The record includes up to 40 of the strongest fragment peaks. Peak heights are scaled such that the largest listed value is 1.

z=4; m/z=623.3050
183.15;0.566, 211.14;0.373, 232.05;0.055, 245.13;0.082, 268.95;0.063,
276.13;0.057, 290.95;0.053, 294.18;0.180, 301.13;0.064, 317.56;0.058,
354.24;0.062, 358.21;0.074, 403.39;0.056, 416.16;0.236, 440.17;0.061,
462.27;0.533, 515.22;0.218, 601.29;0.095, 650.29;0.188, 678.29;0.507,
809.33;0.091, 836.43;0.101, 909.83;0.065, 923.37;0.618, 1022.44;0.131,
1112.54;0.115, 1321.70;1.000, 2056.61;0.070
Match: YHDVYMNVFPLFQDKMPAFK 0.99
Modified residues: none; Elemental formula: C119H168N26O29S2; Monoisotopic mass: 2489.1912 Da; Precursor error: -0.1 ppm; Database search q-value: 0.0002; Measured neutral mass: 2489.191 Da
Interpreted peaks:
183.15;0.566 (int. PL-CO), 211.14;0.373 (int. PL), 232.05;0.055 (unassigned), 245.13;0.082 (int. FP), 268.95;0.063 (unassigned),
276.13;0.057 (int. FQ), 290.95;0.053 (unassigned), 294.18;0.180 (y2), 301.13;0.064 (b2), 317.56;0.058 (unassigned),
354.24;0.062 (unassigned), 358.21;0.074 (int. FPL), 403.39;0.056 (unassigned), 416.16;0.236 (b3), 440.17;0.061 (unassigned),
462.27;0.533 (y4), 515.22;0.218 (b4), 601.29;0.095 (unassigned), 650.29;0.188 (a5), 678.29;0.507 (b5),
809.33;0.091 (b6), 836.43;0.101 (y7), 909.83;0.065 (unassigned), 923.37;0.618 (b7), 1022.44;0.131 (b8),
1112.54;0.115 (unassigned), 1321.70;1.000 (y11), 2056.61;0.070 (unassigned)

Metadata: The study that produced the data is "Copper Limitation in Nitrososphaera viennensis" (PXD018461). The specimen is from Nitrososphaera viennensis EN76. Recorded for this sample: strain: EN76; material: cells; treatment: copper limitation (TETA chelator); time: 13 days; extract: TRIzol protein extract. Proteolysis was carried out with trypsin. Analysis was carried out on Q Exactive Plus. Fragments with a clear isotope pattern were recalculated as singly charged ions.